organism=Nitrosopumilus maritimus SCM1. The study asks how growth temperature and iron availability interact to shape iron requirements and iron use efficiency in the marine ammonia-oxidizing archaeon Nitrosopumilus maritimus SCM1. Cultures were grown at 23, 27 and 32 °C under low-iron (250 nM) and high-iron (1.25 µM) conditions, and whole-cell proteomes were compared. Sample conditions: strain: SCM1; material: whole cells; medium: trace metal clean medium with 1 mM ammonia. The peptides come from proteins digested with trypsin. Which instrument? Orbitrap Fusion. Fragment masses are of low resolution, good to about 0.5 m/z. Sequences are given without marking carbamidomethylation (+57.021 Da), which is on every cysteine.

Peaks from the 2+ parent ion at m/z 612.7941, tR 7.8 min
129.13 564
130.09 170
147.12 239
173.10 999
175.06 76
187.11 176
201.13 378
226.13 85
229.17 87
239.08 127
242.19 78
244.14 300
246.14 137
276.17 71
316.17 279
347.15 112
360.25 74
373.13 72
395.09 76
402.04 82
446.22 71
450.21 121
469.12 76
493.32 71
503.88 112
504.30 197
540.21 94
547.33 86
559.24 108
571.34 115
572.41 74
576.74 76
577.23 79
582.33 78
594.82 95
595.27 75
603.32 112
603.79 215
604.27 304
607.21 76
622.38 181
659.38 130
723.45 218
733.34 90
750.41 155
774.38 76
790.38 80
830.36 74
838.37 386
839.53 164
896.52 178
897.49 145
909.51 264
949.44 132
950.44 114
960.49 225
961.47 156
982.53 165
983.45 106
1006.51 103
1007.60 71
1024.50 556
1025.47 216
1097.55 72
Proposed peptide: SLDADTGM[Oxidation]ATVK
Est. probability: 99%
Runners-up: none in contention
Modified residues: oxidation on M8
Elemental formula: C49H85N13O21S
Calculated monoisotopic mass: 1223.5704 Da
Mass error: +2.7 ppm
Bonds covered: 8 of 11
Protein: Iron-sulfur cluster carrier protein (Nmar_1234, A9A1F1)
Species: Nitrosopumilus maritimus
Measured neutral mass: 1223.574 Da
Peak annotations:
129.13 564 y1-H2O
130.09 170 ?
147.12 239 y1
173.10 999 a2
175.06 76 ?
187.11 176 ?
201.13 378 b2
226.13 85 ?
229.17 87 y2-NH3
239.08 127 ?
242.19 78 ?
244.14 300 ?
246.14 137 y2
276.17 71 ?
316.17 279 b3
347.15 112 y3
360.25 74 ?
373.13 72 ?
395.09 76 ?
402.04 82 ?
446.22 71 y9-H2O²⁺
450.21 121 ?
469.12 76 ?
493.32 71 ?
503.88 112 ?
504.30 197 ?
540.21 94 ?
547.33 86 y5-H2O
559.24 108 ?
571.34 115 ?
572.41 74 ?
576.74 76 ?
577.23 79 ?
582.33 78 ?
594.82 95 ?
595.27 75 ?
603.32 112 b6
603.79 215 ?
604.27 304 precursor-H2O²⁺
607.21 76 ?
622.38 181 y6
659.38 130 ?
723.45 218 y7
733.34 90 ?
750.41 155 ?
774.38 76 ?
790.38 80 ?
830.36 74 ?
838.37 386 y8
839.53 164 y8 iso1
896.52 178 ?
897.49 145 ?
909.51 264 y9
949.44 132 ?
950.44 114 ?
960.49 225 ?
961.47 156 ?
982.53 165 ?
983.45 106 ?
1006.51 103 y10-H2O
1007.60 71 y10-H2O iso1
1024.50 556 y10
1025.47 216 y10 iso1
1097.55 72 ?